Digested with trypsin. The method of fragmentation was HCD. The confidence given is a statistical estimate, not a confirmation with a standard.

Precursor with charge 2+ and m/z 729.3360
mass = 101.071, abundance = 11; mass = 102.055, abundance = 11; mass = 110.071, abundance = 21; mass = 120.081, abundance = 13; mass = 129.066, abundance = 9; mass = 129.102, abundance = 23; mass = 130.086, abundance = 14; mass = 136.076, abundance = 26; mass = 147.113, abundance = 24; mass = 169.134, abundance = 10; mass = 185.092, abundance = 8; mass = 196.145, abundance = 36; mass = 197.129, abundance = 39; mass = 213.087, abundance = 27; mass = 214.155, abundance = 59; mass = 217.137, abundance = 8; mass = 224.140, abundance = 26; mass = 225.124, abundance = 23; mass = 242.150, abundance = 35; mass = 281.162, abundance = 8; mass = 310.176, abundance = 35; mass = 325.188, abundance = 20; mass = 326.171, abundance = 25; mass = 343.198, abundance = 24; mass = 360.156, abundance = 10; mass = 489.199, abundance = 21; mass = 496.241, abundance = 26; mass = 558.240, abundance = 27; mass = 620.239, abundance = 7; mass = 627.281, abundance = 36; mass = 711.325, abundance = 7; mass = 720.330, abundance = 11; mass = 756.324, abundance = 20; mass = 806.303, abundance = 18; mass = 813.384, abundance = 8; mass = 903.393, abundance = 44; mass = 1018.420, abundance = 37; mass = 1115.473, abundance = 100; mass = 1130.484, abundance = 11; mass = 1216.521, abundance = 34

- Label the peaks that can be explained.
  147.113 = y1 +K; 310.176 = y2 +Y; 496.241 = y4 +GE; 627.281 = y5 +M; 756.324 = y6 +E; 903.393 = y7 +F; 1018.420 = y8 +D; 1115.473 = y9 +P; 558.240 = y9++; 1216.521 = y10 +T; 242.150 = b2 +QL; 343.198 = b3 +T; 129.102 = y1-H2O; 130.086 = y1-NH3; 224.140 = b2-H2O; 225.124 = b2-NH3; 325.188 = b3-H2O; 326.171 = b3-NH3; 813.384 = b7-H2O; 1130.484 = b10-H2O; 101.071 = a1; 214.155 = a2; 720.330 = p-H2O++; 185.092 = PD-CO internal; 213.087 = PD internal; 360.156 = PDF internal; 489.199 = PDFE internal; 620.239 = PDFEM internal; 102.055 = imm. E; 120.081 = imm. F; 136.076 = imm. Y

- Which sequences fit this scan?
  QLTPDFEMGEYK, probability 99%

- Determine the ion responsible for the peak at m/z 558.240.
  m/z 558.240 represents y9++, namely the last 9 residues (PDFEMGEYK), charge 2+.

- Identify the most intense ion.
  m/z 1115.473 is identified as y9, representing the last 9 residues (PDFEMGEYK), charge 1+.